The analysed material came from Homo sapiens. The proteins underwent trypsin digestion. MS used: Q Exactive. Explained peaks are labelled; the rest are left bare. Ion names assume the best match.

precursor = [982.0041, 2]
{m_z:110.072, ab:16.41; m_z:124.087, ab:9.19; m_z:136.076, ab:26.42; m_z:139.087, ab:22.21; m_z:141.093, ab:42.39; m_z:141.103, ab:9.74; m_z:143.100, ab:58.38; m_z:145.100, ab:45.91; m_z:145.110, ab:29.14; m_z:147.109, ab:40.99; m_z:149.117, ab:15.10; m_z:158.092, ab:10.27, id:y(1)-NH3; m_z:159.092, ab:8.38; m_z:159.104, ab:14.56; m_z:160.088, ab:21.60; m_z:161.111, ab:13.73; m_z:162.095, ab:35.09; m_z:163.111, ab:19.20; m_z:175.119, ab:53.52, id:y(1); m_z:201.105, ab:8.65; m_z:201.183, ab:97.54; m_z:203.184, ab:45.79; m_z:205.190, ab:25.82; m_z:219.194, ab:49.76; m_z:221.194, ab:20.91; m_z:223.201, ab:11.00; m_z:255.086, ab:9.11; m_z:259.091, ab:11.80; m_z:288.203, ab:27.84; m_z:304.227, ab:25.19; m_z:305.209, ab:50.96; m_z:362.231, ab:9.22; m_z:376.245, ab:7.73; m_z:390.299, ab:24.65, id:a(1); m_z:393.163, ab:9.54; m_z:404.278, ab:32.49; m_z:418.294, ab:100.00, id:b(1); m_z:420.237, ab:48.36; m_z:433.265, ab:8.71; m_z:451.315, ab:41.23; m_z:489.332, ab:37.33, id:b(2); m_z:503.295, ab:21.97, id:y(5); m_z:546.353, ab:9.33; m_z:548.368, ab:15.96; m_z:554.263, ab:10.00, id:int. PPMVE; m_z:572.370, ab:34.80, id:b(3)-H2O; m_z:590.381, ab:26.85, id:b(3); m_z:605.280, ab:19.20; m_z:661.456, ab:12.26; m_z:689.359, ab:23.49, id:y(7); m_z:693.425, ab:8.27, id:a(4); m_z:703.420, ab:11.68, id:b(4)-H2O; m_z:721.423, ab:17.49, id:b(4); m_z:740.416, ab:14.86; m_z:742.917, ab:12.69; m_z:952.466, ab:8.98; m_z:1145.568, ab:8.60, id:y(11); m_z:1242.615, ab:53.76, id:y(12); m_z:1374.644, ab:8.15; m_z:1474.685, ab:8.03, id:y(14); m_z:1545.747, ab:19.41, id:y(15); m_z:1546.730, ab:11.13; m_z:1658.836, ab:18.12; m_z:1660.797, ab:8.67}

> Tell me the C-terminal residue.
The residue is arginine (R).

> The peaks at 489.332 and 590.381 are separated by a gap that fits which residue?
Observed difference: 101.049. Matching residue: threonine (T). Residue mass: 101.048.

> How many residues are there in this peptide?
A total of 16 residues.

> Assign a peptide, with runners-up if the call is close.
(+304.21)-LATMPPMVEGEGLASR (confidence 90%)

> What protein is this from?
Ankyrin-2 (ANK2, Q01484), residues 1014 to 1029.